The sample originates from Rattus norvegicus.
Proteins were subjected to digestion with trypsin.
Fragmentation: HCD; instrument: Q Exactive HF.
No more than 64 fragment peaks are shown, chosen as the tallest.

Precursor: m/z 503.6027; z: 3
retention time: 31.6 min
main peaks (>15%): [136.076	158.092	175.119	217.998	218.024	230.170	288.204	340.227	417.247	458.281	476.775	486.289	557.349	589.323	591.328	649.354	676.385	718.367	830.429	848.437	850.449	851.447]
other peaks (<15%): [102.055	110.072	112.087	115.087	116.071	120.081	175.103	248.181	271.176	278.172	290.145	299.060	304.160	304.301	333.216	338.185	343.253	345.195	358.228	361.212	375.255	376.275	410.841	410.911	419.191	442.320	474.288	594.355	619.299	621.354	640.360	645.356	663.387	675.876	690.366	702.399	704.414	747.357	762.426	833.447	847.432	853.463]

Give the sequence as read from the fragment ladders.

Since the precursor at m/z 503.6027 has charge 3+, its neutral mass is 1507.786 Da.

y ladder as read from the C-terminus, with water plus a proton (19.018) as the base:
y1 175.119: +156.101 = R
y2 290.145: +115.026 = D
y3 419.191: +129.046 = E
y5 619.299: +200.108 = a gap that fits L/I + S, or T + V (order open)
y6 747.357: +128.058 = Q
Spacing between the final y ion and MH+: 761.44 = residues left unassigned

Stepping through the b ions from the N-terminus, beginning from a proton (1.007):
b1 358.228: +357.221 = Q with the terminal +229.16
b2 486.289: +128.061 = Q
b3 649.354: +163.065 = Y
b4 762.426: +113.072 = L/I

These singly charged ions give only part of the sequence: [TMT6plex]-QQYLQ{200.108}EDR. Any L could be I.

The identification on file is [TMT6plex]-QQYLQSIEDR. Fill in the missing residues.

- SI: calculated 200.116, observed 200.108
Calculated mass 1507.783 Da; observed 1507.786 Da.

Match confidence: very high, 99%
Labelled peaks:
mz,ion
175.119,y1
230.170,cleaved tag
136.076,immonium Y
486.289,b2
158.092,y1-17
649.354,b3
619.299,y5
747.357,y6
112.087,immonium R-17
102.055,immonium E
762.426,b4
419.191,y3
290.145,y2
358.228,b1
621.354,a3